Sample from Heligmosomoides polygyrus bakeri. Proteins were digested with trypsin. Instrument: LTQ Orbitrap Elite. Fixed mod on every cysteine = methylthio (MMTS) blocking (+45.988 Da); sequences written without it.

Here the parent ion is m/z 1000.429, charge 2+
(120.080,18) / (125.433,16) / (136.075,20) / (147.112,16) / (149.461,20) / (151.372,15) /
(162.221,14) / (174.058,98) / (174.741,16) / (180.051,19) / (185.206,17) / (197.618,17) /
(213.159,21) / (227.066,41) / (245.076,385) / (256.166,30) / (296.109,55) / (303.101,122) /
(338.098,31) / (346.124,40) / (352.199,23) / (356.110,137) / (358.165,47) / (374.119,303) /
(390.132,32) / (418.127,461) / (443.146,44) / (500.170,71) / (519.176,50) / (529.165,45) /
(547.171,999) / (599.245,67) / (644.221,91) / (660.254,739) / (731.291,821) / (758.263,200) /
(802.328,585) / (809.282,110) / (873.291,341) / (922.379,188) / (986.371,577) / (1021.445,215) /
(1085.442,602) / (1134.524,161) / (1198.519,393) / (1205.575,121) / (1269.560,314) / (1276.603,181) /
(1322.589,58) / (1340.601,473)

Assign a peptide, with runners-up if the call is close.
[+42.0106]-MEDEIAALVIDNGSGM[+15.9949]CK (prob. 0.99)

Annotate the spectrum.
147.11 is y1, 174.06 is b1, 213.16 is LV internal, 227.07 is ED-H2O internal, 245.08 is ED internal, 256.17 is IAA internal, 296.11 is y2, 303.10 is b2, 356.11 is EDE-H2O internal, 374.12 is EDE internal, 390.13 is a3, 418.13 is b3, 443.15 is y3, 500.17 is y4, 519.18 is a4, 529.17 is b4-H2O, 547.17 is b4, 644.22 is y6, 660.25 is b5, 731.29 is b6, 758.26 is y7, 802.33 is b7, 873.29 is y8, 922.38 is y9-CH4SO, 986.37 is y9, 1021.45 is y10-CH4SO, 1085.44 is y10, 1134.52 is y11-CH4SO, 1198.52 is y11, 1269.56 is y12, 1276.60 is y13-CH4SO, 1322.59 is y13-H2O, 1340.60 is y13

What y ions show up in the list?
y1, y2, y3, y4, y6, y7, y8, y9, y10, y11, y12 and y13.

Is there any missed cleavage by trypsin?
None present.

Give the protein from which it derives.
UCR_hinge domain-containing protein (HPBE_LOCUS17612, A0A183G774), residues 1 to 18.

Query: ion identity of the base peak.
It is b4 at m/z 547.171: the first 4 residues (MEDE), charge 1+.